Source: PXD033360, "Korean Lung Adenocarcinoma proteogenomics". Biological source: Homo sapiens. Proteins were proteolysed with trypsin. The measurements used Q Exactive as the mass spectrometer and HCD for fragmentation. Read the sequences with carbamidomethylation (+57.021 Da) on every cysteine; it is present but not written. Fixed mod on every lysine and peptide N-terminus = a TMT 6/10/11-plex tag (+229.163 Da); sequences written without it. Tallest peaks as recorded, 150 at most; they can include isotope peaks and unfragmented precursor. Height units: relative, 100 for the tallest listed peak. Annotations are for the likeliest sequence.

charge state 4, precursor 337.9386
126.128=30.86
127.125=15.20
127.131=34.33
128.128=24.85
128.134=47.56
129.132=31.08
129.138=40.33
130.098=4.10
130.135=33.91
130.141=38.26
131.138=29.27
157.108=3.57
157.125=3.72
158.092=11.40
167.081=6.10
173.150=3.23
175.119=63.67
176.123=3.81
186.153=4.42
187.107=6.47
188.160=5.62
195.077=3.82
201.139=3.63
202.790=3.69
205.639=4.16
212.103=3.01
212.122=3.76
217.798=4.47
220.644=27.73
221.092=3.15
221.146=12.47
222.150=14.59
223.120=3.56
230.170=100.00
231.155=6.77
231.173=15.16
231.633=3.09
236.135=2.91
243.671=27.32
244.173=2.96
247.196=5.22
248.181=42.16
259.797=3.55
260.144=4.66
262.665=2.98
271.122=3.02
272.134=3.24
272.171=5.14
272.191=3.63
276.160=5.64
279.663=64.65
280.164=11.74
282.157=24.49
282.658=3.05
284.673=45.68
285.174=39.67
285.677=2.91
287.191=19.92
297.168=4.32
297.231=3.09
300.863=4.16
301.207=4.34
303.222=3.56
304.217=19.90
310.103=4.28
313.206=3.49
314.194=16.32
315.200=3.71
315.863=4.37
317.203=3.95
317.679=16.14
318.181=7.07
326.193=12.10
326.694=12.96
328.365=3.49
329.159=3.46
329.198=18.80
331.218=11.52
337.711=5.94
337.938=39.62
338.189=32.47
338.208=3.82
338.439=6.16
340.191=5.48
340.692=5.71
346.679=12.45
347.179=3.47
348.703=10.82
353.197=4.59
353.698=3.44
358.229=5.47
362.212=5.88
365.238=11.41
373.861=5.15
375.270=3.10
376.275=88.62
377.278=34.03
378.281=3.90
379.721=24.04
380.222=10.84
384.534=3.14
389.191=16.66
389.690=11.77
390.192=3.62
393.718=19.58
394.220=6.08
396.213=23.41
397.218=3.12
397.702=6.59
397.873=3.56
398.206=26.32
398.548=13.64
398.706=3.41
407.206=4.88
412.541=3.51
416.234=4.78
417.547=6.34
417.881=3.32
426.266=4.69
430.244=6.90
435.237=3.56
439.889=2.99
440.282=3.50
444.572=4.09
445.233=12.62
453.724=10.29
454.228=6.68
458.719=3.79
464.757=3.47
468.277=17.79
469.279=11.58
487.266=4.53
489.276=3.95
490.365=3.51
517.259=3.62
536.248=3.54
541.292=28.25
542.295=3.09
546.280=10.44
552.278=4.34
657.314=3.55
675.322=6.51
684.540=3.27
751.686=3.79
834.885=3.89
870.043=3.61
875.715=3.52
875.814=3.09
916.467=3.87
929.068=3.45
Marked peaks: y1 (175.12) | y2 (331.22) | y3++ (231.63) | y4++ (282.16) | y5++ (346.68) | y6++ (396.21) | y7++ (453.72) | b1 (287.19) | b2++ (222.15) | b3++ (279.66) | b4++ (329.20) | b5++ (393.72) | y1-H2O (157.11) | y1-NH3 (158.09) | y2-H2O (313.21) | y2-NH3 (314.19) | y3-NH3 (445.23) | y3-NH3++ (223.12) | y4-NH3 (546.28) | y5-NH3 (675.32) | b2-NH3 (426.27) | b3-NH3 (541.29) | b6-H2O++ (435.24) | prec++++ (337.94) | tag ion (230.17) | reporter (126.13) | reporter (127.13) | reporter (127.13) | reporter (128.13) | reporter (128.13) | reporter (129.13) | reporter (129.14) | reporter (130.14) | reporter (130.14) | reporter (131.14) | y1 iso1 (176.12) | tag ion iso1 (231.17) | b3++ iso1 (280.16) | y4++ iso1 (282.66) | y2-NH3 iso1 (315.20) | prec++++ iso1 (338.19) | prec++++ iso2 (338.44) | y5++ iso1 (347.18) | b5++ iso1 (394.22) | y7++ iso1 (454.23) | b3-NH3 iso1 (542.30)
Sequences that fit:
1) GRDVETMRR | 99%
Modifications: only the fixed ones | Elemental formula: C51[13C]4H98N19[15N]O17S | Matched intensity: 52% | Backbone bonds with an ion: 8 of 8 | Source protein: Importin subunit alpha-4 (KPNA3, O00505) | Protein's organism: Homo sapiens | Measured neutral mass: 1347.725 Da